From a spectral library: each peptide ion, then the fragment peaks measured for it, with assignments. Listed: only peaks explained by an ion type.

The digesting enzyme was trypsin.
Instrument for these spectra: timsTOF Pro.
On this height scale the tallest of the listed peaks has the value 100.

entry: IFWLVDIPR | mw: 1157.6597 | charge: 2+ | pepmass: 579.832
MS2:
* (898.507,100.0) <y7>
* (712.428,90.8) <y6>
* (599.341,45.1) <y5>
* (385.249,44.2) <y3>
* (1045.586,20.1) <y8>
* (447.232,14.3) <b3>
* (261.155,9.4) <b2>
* (449.750,7.0) <y7^2>
* (500.280,6.9) <y4>
* (368.228,6.1) <y3-NH3>
* (560.318,4.8) <b4>
* (334.148,4.7) <int(FW)>
* (659.380,4.3) <b5>
Match confidence: secure, 99%